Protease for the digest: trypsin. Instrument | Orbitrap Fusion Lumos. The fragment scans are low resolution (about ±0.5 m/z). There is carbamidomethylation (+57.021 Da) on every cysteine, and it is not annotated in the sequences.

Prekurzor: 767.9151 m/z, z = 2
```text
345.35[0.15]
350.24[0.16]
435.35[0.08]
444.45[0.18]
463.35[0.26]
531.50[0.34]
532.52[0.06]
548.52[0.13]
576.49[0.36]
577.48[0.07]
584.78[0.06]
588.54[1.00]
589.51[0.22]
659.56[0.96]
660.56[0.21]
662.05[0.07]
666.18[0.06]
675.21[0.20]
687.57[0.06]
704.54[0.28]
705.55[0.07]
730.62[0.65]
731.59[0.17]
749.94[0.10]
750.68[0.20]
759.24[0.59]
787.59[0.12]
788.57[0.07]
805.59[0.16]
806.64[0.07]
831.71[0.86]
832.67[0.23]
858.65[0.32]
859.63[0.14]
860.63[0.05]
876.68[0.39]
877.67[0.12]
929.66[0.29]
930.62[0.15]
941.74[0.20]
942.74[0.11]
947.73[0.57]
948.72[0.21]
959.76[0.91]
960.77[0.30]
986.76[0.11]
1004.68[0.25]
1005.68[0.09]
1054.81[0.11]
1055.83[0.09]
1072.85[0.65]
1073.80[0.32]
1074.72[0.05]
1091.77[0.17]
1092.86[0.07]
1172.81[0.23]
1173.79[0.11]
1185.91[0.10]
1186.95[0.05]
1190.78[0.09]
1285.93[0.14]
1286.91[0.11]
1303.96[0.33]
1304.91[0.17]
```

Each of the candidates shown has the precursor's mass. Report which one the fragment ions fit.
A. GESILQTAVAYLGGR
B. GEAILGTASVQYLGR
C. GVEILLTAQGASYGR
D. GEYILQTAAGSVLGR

Answer: D
Matched b and y ions: 3 for A, 4 for B, 1 for C and 22 for D.

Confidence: almost certain
Fragment assignments: 588.54 y6, 659.56 y7, 959.76 y10, 831.71 y9, 730.62 y8, 1072.85 y11, 759.24 parent-H2O++, 947.73 b9, 876.68 b8, 576.49 b5, 531.50 y5, 1303.96 b13, 858.65 b8-H2O, 1073.80 y11 iso1, 960.77 y10 iso1, 929.66 b9-H2O, 704.54 b6, 463.35 b4, 1004.68 b10, 832.67 y9 iso1, 1172.81 b12-H2O, 589.51 y6 iso1, 660.56 y7 iso1, 948.72 b9 iso1, 675.21 y13++, 941.74 y10-H2O, 444.45 y4, 1091.77 b11, 731.59 y8 iso1, 1304.91 b13 iso1, 350.24 b3, 805.59 b7, 345.35 y3, 1285.93 b13-H2O, 548.52 a5, 787.59 b7-H2O, 877.67 b8 iso1, 1054.81 y11-H2O, 1286.91 b13-H2O iso1, 942.74 y10-H2O iso1, 986.76 b10-H2O, 1185.91 y12, 1005.68 b10 iso1, 1055.83 y11-H2O iso1, 1190.78 b12, 435.35 a4, 1092.86 b11 iso1, 806.64 b7 iso1, 577.48 b5 iso1, 705.55 b6 iso1, 687.57 b6-NH3, 666.18 y13-H2O++, 584.78 y12-H2O++, 532.52 y5 iso1, 1186.95 y12 iso1